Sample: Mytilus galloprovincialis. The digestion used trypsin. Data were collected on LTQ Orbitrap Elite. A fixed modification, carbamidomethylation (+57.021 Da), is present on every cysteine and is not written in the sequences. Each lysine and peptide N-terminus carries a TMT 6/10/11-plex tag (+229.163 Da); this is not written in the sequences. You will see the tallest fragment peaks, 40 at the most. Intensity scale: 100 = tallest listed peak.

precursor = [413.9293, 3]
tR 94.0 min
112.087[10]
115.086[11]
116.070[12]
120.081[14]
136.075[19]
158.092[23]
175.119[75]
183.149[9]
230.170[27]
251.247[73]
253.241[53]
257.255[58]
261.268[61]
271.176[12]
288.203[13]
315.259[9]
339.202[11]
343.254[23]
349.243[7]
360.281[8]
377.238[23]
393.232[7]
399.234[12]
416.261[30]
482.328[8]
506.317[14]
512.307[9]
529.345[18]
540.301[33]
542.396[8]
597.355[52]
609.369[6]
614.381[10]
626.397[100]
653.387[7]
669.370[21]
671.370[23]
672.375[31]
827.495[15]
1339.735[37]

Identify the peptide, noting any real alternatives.
LRDPLQLR - high

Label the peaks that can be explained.
626.397 [y5], 175.119 [y1], 597.355 [b3-NH3], 416.261 [y3], 230.170 [cleaved tag], 158.092 [y1-NH3], 343.254 [b1], 529.345 [y4], 288.203 [y2], 271.176 [y2-NH3], 399.234 [y3-NH3], 339.202 [int PLQ], 614.381 [b3], 112.087 [R-NH3 immonium], 315.259 [a1], 482.328 [b2-NH3], 609.369 [y5-NH3]

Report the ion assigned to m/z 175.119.
The peak at m/z 175.119 is assigned to y1, which represents the last residue (R), charge 1+.

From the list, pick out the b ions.
b1 and b3.

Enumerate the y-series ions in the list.
y1, y2, y3, y4 and y5.